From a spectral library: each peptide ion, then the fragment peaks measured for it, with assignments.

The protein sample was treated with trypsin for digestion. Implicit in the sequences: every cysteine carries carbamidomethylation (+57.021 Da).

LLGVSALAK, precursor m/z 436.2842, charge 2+
100.113|57%
106.024|2%
110.071|3%
120.081|9%
129.102|18% y1-H2O
130.086|4% y1-NH3
134.993|3%
136.076|9%
137.372|1%
141.292|1%
145.031|2%
147.113|9% y1
155.116|2%
157.097|3% int(GV)
157.133|2% int(AL-CO)
158.091|2%
159.077|2% int(SA)
171.113|2% int(LG)
173.129|1%
175.118|6%
183.113|2%
185.128|2% int(AL)
186.123|2%
192.998|3%
199.180|92% a2
200.138|3% y2-H2O
210.025|5%
212.886|2%
213.124|1%
215.137|2%
218.150|18% y2
224.971|2%
226.117|6% int(GVS-H2O)
227.175|18% b2
233.163|2%
240.133|2% int(VSA-H2O)
241.996|2%
244.128|4% int(GVS)
244.165|2%
254.151|2% int(SAL-H2O)
255.145|4%
258.143|3% int(VSA)
269.160|1%
270.141|2%
272.160|6% int(SAL)
277.444|1%
284.195|6% b3
288.200|2%
296.201|2%
297.156|16%
302.806|2%
310.749|1%
311.172|3%
315.166|14% int(GVSA)
325.186|2%
326.205|2%
329.181|7%
331.233|14% y3
339.202|2%
341.181|3%
343.198|3% int(SALA)
353.220|1%
365.218|2%
368.188|2%
372.226|2%
382.206|5%
383.225|3%
384.731|3%
386.201|5%
400.205|2%
400.264|7%
402.269|6% y4
410.238|3%
418.252|3%
428.250|10%
454.268|2%
471.292|6% y5-H2O
481.273|4%
489.302|20% y5
495.293|1%
499.284|6%
525.263|2%
541.333|2% b6
588.369|7% y6
610.356|2%
645.392|100% y7
646.291|1%
672.403|3%
725.429|2%
743.441|34%
748.329|2%
758.349|2%
758.479|22% y8
759.473|4%
775.332|2%
Match probability: 99%